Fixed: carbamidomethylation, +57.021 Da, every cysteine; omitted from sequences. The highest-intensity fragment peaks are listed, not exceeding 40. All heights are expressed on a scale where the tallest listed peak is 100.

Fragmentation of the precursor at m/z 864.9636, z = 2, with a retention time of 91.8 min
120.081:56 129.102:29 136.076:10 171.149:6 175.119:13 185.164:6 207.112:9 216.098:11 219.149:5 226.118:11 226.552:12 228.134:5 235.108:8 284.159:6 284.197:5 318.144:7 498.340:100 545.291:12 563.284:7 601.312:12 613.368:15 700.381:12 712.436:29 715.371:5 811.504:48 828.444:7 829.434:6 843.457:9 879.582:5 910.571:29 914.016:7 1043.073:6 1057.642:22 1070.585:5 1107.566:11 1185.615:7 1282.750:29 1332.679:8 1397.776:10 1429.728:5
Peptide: LVSPFDNIEVLETPR
How sure: 90%
Modifications: none
Monoisotopic mass: 1727.9094 Da
Error: +1.9 ppm
Matched intensity: 19%
Cleavages seen: 6 of 14
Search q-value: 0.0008
Organism: Fervidobacterium pennivorans
Observed mass: 1727.913 Da
Fragment ions: imm. F (120.081), y1+ (175.119), y7+ (843.457), y11+ (1332.679), y10+ (1185.615), a2+ (185.164), y12++ (715.371), y9+ (1070.585), y12+ (1429.728)

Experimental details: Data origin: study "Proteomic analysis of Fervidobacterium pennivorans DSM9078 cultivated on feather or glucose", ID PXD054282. Sample origin: Fervidobacterium pennivorans DSM 9078. Recorded for this sample: strain: DSM 9078; genome: CP003260. Enzymatic digestion was performed using trypsin. Acquired on Orbitrap Exploris 480.